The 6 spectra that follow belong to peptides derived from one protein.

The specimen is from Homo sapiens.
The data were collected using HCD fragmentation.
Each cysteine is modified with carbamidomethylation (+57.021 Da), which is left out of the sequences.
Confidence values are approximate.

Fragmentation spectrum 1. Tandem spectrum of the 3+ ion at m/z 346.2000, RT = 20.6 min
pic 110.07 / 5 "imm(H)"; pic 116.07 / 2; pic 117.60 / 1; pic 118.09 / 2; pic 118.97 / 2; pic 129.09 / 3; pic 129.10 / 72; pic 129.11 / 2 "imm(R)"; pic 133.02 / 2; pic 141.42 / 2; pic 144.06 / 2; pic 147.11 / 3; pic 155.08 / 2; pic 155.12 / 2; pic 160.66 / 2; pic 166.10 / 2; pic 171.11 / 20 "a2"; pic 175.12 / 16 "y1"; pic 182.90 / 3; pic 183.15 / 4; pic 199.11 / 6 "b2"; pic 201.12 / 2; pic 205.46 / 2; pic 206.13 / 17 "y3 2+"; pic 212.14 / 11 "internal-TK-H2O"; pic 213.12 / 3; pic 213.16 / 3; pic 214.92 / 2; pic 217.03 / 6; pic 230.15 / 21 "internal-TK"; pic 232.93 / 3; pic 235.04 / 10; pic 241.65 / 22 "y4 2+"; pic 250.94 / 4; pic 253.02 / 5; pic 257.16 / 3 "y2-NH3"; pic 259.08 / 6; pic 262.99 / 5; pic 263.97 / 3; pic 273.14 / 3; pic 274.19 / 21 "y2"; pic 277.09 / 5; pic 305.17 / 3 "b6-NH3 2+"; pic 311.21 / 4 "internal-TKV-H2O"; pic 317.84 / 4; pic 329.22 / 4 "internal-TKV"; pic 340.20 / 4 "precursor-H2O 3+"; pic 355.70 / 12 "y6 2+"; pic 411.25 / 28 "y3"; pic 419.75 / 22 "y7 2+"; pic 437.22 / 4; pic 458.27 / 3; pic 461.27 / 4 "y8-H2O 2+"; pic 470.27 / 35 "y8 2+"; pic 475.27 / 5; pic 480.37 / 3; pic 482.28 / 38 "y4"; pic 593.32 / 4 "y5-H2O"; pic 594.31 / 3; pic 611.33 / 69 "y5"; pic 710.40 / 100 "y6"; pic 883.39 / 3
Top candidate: PTKVEAHVR
Chance of being right: 0.90
Could also be: -

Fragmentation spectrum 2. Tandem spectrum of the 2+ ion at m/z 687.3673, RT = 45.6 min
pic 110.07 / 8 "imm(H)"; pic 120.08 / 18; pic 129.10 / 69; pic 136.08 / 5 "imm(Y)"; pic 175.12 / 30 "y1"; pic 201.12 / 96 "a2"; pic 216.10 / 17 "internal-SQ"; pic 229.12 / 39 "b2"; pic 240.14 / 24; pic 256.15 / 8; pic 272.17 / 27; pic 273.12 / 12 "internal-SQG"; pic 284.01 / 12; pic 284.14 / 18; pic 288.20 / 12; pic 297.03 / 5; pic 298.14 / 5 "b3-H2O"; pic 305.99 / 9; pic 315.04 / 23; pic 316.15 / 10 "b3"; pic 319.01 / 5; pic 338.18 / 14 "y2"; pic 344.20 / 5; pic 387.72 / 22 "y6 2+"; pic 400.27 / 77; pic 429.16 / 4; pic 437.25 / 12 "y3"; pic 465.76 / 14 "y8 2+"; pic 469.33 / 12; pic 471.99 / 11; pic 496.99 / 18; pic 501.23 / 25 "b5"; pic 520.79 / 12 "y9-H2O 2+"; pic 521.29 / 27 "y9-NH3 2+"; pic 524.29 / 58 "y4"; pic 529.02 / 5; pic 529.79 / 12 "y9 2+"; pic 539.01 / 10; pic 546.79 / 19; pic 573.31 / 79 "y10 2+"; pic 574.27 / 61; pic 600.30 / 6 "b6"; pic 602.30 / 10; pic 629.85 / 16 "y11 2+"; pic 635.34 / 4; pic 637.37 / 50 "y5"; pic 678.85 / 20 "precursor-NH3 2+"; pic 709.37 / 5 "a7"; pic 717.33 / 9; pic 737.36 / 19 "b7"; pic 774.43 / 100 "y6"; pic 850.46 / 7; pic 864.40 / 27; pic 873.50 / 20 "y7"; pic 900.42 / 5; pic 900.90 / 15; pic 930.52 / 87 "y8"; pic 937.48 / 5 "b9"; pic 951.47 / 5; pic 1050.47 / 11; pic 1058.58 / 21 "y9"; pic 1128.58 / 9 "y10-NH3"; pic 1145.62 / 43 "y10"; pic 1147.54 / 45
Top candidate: DISQGVHISVYR
Chance of being right: 0.99
Could also be: -

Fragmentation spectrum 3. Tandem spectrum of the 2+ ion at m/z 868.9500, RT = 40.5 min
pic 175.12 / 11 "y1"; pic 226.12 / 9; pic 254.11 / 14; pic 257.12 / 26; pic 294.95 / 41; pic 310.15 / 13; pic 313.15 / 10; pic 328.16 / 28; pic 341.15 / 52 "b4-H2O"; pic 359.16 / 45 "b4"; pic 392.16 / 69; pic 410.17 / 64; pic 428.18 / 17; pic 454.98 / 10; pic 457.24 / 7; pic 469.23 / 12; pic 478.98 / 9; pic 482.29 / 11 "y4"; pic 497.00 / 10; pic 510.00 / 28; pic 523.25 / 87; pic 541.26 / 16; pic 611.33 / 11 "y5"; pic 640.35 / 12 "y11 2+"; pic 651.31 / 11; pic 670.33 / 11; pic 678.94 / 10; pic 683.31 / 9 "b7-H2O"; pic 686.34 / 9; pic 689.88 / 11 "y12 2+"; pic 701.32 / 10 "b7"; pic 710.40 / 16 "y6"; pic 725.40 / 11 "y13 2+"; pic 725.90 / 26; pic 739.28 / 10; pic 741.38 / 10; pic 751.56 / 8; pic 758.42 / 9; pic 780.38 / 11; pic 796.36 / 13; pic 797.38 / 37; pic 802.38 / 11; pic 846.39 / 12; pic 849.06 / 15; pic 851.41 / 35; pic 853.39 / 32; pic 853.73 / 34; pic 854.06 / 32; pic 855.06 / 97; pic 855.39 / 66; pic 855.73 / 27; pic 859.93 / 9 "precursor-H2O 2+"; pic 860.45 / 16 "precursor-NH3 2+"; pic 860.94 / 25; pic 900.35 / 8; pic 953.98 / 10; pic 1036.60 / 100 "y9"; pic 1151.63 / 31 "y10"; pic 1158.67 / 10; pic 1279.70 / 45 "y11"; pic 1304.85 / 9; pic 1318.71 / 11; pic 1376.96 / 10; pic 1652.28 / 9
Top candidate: GTEAVQDPTKVEAHVR
Chance of being right: 0.90
Could also be: -

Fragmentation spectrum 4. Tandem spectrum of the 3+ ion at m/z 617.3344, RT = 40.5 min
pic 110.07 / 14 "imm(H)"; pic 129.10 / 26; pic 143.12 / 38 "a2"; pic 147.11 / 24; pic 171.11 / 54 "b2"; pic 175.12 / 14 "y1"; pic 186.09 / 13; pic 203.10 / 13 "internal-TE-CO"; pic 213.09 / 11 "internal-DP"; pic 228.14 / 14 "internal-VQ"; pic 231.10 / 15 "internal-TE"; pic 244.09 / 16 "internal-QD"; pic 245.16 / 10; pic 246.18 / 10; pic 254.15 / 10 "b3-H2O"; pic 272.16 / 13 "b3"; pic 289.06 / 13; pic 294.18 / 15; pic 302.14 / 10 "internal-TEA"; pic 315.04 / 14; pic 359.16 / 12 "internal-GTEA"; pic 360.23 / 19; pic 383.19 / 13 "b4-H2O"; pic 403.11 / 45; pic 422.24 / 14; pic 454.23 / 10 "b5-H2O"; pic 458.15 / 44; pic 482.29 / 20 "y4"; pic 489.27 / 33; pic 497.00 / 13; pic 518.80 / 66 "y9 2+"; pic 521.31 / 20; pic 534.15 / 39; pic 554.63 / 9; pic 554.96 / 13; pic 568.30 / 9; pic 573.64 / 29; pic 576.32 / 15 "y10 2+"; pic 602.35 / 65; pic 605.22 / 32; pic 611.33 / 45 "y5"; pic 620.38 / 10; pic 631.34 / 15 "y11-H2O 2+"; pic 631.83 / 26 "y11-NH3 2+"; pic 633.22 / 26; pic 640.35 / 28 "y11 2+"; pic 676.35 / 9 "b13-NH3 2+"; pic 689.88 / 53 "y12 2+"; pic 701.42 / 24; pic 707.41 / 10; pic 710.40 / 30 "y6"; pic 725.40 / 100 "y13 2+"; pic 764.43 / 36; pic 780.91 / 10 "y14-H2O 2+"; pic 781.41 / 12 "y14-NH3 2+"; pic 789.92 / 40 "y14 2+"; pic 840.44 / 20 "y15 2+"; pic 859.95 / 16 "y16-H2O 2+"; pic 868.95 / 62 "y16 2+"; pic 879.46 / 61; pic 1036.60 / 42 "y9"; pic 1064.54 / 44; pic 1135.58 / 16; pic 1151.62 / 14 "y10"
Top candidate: LGTEAVQDPTKVEAHVR
Chance of being right: 0.99
Could also be: -

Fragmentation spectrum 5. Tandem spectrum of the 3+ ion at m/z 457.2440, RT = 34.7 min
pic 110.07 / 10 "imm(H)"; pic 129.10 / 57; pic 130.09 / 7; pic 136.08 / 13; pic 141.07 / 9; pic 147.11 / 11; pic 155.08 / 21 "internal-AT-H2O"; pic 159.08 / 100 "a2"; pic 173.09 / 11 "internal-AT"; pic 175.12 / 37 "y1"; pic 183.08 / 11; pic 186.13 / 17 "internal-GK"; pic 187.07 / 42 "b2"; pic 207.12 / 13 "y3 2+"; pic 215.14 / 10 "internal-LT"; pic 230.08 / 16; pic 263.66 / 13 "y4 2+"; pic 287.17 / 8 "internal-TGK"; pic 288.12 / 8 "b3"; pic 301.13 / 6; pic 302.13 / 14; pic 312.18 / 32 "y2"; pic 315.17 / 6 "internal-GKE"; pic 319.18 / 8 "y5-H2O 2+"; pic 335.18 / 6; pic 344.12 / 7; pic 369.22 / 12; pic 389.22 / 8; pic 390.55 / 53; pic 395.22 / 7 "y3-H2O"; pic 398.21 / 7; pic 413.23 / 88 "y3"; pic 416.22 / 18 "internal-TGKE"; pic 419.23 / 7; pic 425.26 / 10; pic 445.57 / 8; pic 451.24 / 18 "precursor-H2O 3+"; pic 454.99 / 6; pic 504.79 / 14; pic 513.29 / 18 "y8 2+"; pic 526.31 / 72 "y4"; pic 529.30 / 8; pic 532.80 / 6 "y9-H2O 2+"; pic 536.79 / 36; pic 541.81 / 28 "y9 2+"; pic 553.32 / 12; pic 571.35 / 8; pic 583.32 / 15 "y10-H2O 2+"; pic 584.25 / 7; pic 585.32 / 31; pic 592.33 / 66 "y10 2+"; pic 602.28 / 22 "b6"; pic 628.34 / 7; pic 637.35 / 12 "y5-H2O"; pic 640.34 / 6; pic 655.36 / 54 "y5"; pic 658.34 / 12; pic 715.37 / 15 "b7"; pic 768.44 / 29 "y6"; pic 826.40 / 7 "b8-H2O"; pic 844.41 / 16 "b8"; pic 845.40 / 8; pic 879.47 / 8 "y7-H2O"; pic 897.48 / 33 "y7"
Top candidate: DATGKEIELTHR
Chance of being right: 0.99
Could also be: -

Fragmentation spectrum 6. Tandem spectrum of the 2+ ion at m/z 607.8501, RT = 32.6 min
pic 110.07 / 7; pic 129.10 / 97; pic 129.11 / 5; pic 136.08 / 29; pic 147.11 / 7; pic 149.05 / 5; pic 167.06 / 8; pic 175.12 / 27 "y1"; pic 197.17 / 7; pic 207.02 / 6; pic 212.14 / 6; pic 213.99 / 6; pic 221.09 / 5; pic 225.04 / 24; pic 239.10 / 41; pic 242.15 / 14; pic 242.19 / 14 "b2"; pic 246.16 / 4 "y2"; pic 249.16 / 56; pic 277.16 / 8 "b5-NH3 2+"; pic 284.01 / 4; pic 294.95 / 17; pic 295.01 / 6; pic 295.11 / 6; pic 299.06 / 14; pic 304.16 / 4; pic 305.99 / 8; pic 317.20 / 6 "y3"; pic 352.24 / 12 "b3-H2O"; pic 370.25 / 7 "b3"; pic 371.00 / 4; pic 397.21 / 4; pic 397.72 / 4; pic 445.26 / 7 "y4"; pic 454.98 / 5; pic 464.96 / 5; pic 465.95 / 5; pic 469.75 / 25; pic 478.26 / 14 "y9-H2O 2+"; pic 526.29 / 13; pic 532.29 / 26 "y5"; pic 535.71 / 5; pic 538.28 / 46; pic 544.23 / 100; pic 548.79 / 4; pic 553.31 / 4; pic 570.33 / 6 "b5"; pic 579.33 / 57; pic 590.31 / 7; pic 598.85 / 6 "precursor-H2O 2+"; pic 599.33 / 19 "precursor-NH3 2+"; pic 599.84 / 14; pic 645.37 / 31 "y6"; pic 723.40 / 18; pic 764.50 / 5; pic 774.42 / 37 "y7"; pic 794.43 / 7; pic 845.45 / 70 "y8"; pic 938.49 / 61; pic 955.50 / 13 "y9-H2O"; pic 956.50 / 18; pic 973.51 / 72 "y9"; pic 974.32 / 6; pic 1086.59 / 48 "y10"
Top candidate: KLQAEISQAAR
Chance of being right: 0.99
Could also be: -

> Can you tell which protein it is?
U4/U6 small nuclear ribonucleoprotein Prp3 (PRPF3, O43395).

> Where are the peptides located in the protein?
DATGKEIELTHR (266-277), KLQAEISQAAR (350-360), LGTEAVQDPTKVEAHVR (485-501), GTEAVQDPTKVEAHVR (486-501), PTKVEAHVR (493-501), DISQGVHISVYR (536-547).

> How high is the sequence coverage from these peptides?
Residues covered: 52; residues in the protein: 683; coverage: 8%.